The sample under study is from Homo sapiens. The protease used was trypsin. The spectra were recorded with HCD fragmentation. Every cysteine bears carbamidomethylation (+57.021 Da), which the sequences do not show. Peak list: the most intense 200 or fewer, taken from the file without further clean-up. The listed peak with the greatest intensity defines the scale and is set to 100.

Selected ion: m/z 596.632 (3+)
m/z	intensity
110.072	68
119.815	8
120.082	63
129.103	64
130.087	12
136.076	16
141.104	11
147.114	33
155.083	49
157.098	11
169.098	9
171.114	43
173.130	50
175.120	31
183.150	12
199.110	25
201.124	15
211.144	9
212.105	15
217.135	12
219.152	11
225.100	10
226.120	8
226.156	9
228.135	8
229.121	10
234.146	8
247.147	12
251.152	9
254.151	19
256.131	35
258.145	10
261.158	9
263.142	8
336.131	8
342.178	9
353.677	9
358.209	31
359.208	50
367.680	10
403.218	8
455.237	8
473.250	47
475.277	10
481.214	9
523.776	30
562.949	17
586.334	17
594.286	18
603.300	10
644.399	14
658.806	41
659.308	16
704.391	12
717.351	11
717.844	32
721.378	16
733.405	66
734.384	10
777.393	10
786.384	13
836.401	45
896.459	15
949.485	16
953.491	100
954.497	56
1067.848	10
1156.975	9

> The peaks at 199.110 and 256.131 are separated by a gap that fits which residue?
The two peaks differ by 57.021; this matches glycine (G), residue mass 57.021.

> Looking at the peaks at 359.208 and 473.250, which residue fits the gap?
The interval measures 114.042 and matches asparagine (N), residue mass 114.043.

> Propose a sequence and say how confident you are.
1. TPGVVEN(+0.98)HGYFLNPSR (0.99)

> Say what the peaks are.
immonium H = 110.072, immonium F = 120.082, internal GV-CO = 129.103, immonium Y = 136.076, internal PG = 155.083, internal GV = 157.098, a2 = 171.114, y1 = 175.120, b2 = 199.110, internal VE-CO = 201.124, internal NP = 212.105, a3 = 228.135, internal VE = 229.121, internal PGV = 254.151, b3 = 256.131, y3-NH3 = 342.178, y3 = 359.208, y4-H2O = 455.237, y4 = 473.250, y15+++ = 562.949, y5 = 586.334, y10-H2O++ = 594.286, y10++ = 603.300, y11-H2O++ = 658.806, y11-H2O++ M+1 = 659.308, y12++ = 717.351, y6 = 733.405, y14-H2O++ = 786.384, y7 = 896.459, y8 = 953.491, y8 M+1 = 954.497